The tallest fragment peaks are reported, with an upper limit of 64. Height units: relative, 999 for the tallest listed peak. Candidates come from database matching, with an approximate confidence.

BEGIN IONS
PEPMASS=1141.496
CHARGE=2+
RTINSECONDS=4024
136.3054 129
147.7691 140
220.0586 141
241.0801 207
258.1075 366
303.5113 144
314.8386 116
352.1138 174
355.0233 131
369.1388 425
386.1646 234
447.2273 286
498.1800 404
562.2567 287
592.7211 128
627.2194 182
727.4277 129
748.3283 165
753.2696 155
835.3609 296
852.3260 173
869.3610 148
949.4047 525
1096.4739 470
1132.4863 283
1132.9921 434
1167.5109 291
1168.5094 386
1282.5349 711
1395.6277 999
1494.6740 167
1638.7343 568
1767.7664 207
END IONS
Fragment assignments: 241.08 b2-NH3; 258.11 b2; 369.14 b3-NH3; 386.16 b3; 447.23 y4; 498.18 b4-NH3; 562.26 y5; 627.22 b5-NH3; 748.33 y6; 835.36 y7; 869.36 b8-H2O; 949.40 y8; 1096.47 y9; 1132.49 precursor-H2O^2; 1132.99 precursor-NH3^2; 1167.51 y10; 1168.51 b11-H2O; 1282.53 y11; 1395.63 y12; 1494.67 y13; 1638.73 y15; 1767.77 y16
Assignment: QEQEEGSVLDAFNSWDQSGR
Certainty: almost certain
Competing matches: none close
Modified residues: none
Monoisotopic mass: 2280.9883 Da
Share of listed intensity explained: 84%
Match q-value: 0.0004
From protein: Calmodulin-like protein 12 (LOC116305655, A0A6P8IVY0)
Residues whose order the peaks leave open: Q1-E2, G6-S7, Q17-R20

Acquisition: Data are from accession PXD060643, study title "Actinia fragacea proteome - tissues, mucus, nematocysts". This one is from Actinia fragacea. Experimental condition: extract: SDT buffer protein extract, trypsin digest. Enzyme: trypsin. Run on Q Exactive HF.